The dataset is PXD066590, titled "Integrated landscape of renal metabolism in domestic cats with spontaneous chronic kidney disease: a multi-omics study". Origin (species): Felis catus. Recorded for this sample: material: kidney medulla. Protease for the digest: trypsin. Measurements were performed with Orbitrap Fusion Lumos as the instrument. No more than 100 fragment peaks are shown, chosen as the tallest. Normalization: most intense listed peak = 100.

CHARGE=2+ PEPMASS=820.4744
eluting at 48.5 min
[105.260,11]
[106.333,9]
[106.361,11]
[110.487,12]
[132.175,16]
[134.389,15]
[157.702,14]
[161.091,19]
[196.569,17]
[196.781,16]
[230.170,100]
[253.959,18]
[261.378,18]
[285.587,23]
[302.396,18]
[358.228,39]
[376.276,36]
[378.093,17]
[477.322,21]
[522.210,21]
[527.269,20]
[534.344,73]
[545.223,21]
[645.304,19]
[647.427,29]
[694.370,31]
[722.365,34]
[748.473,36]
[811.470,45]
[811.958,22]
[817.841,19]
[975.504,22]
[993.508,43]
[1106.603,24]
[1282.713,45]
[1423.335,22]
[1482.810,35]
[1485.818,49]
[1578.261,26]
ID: (tmt)-QSGGYVATIGTK(tmt) (confidence 0.99)
Modifications: a TMT 6/10/11-plex tag on the N-terminus and a TMT 6/10/11-plex tag on K12
Molecular formula: C67[13C]8H124N16[15N]2O22
Theoretical neutral mass: 1638.9347 Da
Error: -0.3 ppm
Protein's organism: Felis catus
Precursor neutral mass: 1638.934 Da
Stretches of unproven order: S2-Y5, V6-A7
Assignments: 376.28 y1, 477.32 y2, 534.34 y3, 647.43 y4, 748.47 y5, 1282.71 y11, 358.23 b1, 722.37 b5, 1106.60 b9, 975.50 b8-H2O, 694.37 a5, 811.47 parent-H2O++, 811.96 parent-NH3++, 230.17 cleaved tag